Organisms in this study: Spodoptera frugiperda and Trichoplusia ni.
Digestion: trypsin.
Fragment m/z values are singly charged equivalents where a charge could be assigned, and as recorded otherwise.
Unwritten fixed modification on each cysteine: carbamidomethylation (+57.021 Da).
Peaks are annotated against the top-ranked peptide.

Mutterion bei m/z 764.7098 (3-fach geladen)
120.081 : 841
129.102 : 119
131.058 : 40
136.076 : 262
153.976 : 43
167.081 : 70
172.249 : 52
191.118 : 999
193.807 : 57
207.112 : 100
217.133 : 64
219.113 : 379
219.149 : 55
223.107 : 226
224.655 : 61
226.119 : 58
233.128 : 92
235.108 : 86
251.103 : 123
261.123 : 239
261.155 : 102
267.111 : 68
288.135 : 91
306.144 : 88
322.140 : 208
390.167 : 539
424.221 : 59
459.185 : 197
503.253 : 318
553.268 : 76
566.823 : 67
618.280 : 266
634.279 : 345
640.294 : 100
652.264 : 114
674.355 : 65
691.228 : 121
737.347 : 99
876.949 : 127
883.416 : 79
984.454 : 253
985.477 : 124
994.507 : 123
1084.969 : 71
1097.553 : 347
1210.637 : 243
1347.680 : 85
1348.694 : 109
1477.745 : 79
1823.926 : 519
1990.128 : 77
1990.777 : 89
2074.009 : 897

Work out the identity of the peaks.
261.16 is y2 | 424.22 is y3 | 553.27 is y4 | 640.29 is y5 | 883.42 is y7 | 984.45 is y8 | 1097.55 is y9 | 1210.64 is y10 | 1347.68 is y11 | 674.36 is y11^2 | 876.95 is y14^2 | 1823.93 is y15 | 2074.01 is y17 | 219.11 is b2 | 306.14 is b3 | 129.10 is y1-H2O | 985.48 is y16-NH3^2 | 288.14 is b3-H2O | 191.12 is a2 | 207.11 is internal FS-CO | 223.11 is internal SY-CO | 235.11 is internal FS | 251.10 is internal SY | 267.11 is internal EH | 322.14 is internal SYA | 120.08 is imm(F) | 136.08 is imm(Y) | 1348.69 is y11 13C

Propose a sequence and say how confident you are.
AFSYAYLEHLLTDKSEYNK
Match probability: 99%

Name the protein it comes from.
Ubiquitin thioesterase (LOC113497178, A0A7E5VVT6, Trichoplusia ni), residues 90 to 108.